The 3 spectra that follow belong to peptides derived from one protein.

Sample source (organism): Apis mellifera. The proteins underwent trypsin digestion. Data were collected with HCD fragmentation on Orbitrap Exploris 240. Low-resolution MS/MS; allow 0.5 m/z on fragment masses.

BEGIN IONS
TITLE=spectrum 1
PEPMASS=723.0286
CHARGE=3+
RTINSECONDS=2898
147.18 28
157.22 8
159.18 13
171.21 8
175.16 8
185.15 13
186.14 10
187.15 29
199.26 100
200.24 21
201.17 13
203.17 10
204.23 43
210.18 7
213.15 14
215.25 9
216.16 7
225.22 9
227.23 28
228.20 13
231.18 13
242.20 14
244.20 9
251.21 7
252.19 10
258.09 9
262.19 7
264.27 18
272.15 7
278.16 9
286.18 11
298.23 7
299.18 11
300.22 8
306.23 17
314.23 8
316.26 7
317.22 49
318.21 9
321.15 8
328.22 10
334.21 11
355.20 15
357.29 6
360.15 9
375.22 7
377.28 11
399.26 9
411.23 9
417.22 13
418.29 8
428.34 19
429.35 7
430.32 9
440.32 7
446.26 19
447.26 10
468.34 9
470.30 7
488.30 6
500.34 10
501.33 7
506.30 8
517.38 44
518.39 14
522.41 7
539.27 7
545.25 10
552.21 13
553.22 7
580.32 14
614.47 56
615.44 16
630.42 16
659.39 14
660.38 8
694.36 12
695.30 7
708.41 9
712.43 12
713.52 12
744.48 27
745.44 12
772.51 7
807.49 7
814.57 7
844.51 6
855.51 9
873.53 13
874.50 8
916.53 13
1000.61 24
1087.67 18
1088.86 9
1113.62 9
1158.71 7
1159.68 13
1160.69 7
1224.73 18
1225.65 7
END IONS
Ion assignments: 147.18 is y1+, 159.18 is y3++, 187.15 is y2-NH3+, 204.23 is y2+, 231.18 is a2+, 299.18 is b5++ or y3-H2O+, 317.22 is y3+, 355.20 is b3-NH3+, 428.34 is y4-H2O+, 430.32 is b7++, 446.26 is y4+, 500.34 is b4+, 517.38 is y5+, 518.39 is y5+ isotope, 580.32 is b5-NH3+, 630.42 is y6+, 694.36 is b6-H2O+, 712.43 is b6+, 744.48 is y7+, 745.44 is y7+ isotope, 855.51 is y8-H2O+, 873.53 is y8+, 874.50 is y8+ isotope, 916.53 is b8+
Assignment: [Gln->pyro-Glu]-QFLKPDFGYNTENIAELGK
Probability correct: 0.99

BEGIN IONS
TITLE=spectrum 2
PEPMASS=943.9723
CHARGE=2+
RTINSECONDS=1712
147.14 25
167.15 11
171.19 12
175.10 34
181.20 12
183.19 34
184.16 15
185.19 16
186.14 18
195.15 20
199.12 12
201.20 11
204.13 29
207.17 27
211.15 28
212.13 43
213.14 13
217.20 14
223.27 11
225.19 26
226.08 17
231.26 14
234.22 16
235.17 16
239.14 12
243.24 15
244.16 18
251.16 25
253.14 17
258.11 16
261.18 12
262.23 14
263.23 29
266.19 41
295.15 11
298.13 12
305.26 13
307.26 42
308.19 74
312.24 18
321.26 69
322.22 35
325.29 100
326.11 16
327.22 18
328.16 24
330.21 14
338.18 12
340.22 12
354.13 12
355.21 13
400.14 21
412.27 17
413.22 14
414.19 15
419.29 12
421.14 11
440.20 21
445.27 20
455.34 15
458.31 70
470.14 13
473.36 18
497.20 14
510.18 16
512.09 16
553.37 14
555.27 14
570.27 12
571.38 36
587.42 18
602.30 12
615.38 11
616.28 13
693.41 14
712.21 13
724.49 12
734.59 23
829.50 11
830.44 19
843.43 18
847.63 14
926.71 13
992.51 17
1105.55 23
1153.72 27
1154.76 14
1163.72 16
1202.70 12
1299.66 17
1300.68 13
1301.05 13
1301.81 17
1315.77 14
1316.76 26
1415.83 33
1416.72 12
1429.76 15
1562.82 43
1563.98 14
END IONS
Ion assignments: 147.14 is y1+, 195.15 is b2-NH3+, 212.13 is b2+, 217.20 is y2-NH3+, 234.22 is y2+, 307.26 is b3-H2O+, 308.19 is b3-NH3+, 321.26 is y3+, 325.29 is b3+, 455.34 is b4-NH3+, 458.31 is y4+, 553.37 is y5-H2O+, 570.27 is b5-NH3+, 571.38 is y5+, 587.42 is b5+, 724.49 is b6+, 734.59 is y6+, 829.50 is y7-H2O+ or y14-H2O++, 847.63 is y7+, 1153.72 is b10+, 1154.76 is b10+ isotope, 1163.72 is y10+, 1299.66 is b11-NH3+, 1316.76 is b11+, 1415.83 is y12+, 1416.72 is y12+ isotope, 1429.76 is b12+, 1562.82 is y13+, 1563.98 is y13+ isotope
Assignment: NPIFDHTTNLYLHSSK
Probability correct: 0.99

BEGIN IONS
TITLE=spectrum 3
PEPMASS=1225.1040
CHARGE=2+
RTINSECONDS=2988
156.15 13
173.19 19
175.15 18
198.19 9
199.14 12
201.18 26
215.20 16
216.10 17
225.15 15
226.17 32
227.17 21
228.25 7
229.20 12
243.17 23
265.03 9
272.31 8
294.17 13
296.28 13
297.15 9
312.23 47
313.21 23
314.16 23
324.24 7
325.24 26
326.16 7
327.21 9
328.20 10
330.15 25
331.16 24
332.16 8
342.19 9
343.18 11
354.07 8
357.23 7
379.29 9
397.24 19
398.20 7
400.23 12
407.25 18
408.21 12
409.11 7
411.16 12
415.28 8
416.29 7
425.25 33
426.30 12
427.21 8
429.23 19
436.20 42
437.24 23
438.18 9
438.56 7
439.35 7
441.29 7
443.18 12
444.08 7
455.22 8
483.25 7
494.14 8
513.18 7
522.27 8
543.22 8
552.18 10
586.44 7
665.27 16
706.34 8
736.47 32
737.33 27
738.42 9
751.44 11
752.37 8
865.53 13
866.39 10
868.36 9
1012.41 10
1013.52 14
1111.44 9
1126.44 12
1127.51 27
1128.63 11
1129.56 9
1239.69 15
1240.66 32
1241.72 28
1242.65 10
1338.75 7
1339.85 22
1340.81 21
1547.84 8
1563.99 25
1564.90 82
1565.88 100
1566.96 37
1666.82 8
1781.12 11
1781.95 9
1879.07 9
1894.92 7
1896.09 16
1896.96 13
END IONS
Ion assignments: 175.15 is y1+, 215.20 is a2+, 225.15 is b2-H2O+, 243.17 is b2+, 272.31 is y2-NH3+, 312.23 is b3-H2O+, 330.15 is b3+, 415.28 is a4+, 425.25 is b4-H2O+, 426.30 is b4-H2O+ isotope, 436.20 is y3+, 443.18 is b4+, 665.27 is y5+, 736.47 is y6+, 865.53 is y7+, 868.36 is b8-H2O+, 1012.41 is y8+, 1111.44 is b10+, 1126.44 is y9+, 1239.69 is y10+, 1338.75 is y11+, 1563.99 is y13+
Assignment: ELSLLDNTPQVLNFEANDFNR
Probability correct: 0.99

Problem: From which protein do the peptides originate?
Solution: Apolipophorins (LOC408961, A0A7M7SQ18).